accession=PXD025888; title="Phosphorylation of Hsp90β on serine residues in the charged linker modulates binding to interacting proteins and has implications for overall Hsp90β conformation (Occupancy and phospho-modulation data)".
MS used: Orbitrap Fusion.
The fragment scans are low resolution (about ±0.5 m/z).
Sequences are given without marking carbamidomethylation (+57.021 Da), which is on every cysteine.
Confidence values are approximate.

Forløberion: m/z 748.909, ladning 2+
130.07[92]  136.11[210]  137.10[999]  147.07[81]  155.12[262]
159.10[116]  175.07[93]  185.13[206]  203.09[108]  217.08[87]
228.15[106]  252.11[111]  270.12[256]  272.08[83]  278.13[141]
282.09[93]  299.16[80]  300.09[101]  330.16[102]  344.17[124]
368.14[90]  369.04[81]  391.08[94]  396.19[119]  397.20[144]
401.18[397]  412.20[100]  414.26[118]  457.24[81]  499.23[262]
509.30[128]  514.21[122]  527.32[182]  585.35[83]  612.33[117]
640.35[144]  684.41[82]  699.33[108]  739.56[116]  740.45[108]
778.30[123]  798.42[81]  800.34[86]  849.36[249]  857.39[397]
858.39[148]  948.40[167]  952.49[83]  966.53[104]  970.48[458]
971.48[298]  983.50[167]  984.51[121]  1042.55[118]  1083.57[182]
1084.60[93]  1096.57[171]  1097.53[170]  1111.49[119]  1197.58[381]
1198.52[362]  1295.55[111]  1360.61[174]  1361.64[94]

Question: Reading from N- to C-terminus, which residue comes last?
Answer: K, that is, lysine.

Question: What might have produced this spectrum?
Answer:
#1 K[Label:13C(6)15N(2)]YNILGTNAIMDK[Label:13C(6)15N(2)] (high, 99%)

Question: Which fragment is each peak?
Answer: 137.10 y1-H2O, 970.48 y9, 857.39 y8, 401.18 y3, 1197.58 y11, 1198.52 y11 M+1, 971.48 y9 M+1, 499.23 a4, 155.12 y1, 270.12 y2, 136.11 imm Y, 527.32 b4, 1083.57 y10, 1360.61 y12, 1096.57 b10, 983.50 b9, 858.39 y8 M+1, 397.20 b3-NH3, 640.35 b5, 509.30 b4-H2O, 514.21 y4, 984.51 b9 M+1, 396.19 b3-H2O, 414.26 b3, 612.33 a5, 252.11 y2-H2O, 699.33 y6, 966.53 b9-NH3, 300.09 b2, 1361.64 y12 M+1, 282.09 b2-H2O, 1084.60 y10 M+1, 800.34 y7, 272.08 a2, 585.35 y5, 952.49 y9-H2O, 798.42 b7

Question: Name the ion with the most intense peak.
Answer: mz=137.10; ion=y1-H2O; description=the last residue (K), charge 1+ after loss of water

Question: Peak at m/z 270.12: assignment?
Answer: m/z 270.12, ion y2, the last 2 residues (DK), charge 1+.

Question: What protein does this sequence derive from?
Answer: Heterogeneous nuclear ribonucleoprotein U-like protein 1 (HNRNPUL1, Q9BUJ2), residues 449 to 461.

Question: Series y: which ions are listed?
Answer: y1, y2, y3, y4, y5, y6, y7, y8, y9, y10, y11 and y12.